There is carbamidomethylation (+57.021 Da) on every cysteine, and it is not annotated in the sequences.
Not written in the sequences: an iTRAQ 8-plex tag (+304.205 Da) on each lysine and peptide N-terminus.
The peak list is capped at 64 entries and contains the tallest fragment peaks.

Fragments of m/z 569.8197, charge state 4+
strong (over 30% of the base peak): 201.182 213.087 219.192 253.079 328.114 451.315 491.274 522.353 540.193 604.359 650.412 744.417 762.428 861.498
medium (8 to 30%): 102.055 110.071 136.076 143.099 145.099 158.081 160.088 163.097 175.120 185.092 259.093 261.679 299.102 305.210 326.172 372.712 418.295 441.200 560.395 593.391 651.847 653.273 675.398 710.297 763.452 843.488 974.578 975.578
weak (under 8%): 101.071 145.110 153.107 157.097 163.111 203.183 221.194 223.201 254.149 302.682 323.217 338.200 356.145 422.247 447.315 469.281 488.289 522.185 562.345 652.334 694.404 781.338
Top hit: GELASVLPDDPDLGAAK
How sure: almost certain
Modified residues: only the fixed ones
Theoretical neutral mass: 2275.2521 Da
Share of listed intensity explained: 63%
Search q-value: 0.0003
Stretches of unproven order: G1-E2, P8-D10, P11-L13
What each peak is:
| m/z | ion |
|---|---|
| 102.055 | immonium E |
| 185.092 | int PD-CO |
| 213.087 | int PD |
| 261.679 | y2++ |
| 305.210 | intact tag |
| 326.172 | int LPD |
| 328.114 | int PDD |
| 441.200 | int LPDD |
| 451.315 | y1 |
| 488.289 | y7++ |
| 491.274 | b2 |
| 522.353 | y2 |
| 540.193 | int PDDPD |
| 593.391 | y3 |
| 604.359 | b3 |
| 650.412 | y4 |
| 651.847 | y10++ |
| 653.273 | int PDDPDL |
| 675.398 | b4 |
| 744.417 | b5-H2O |
| 762.428 | b5 |
| 843.488 | b6-H2O |
| 861.498 | b6 |
| 974.578 | b7 |
| 975.578 | y7 |

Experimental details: Taxonomy: Penaeus vannamei. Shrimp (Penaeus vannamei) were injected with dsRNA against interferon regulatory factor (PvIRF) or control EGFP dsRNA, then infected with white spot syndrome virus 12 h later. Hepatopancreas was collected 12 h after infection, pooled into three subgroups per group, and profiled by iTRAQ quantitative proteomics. Sample conditions: material: hepatopancreas; treatment: white spot syndrome virus infection; time: 12 h post infection. Enzyme used for proteolysis: trypsin. Note that the instrument was Q Exactive HF.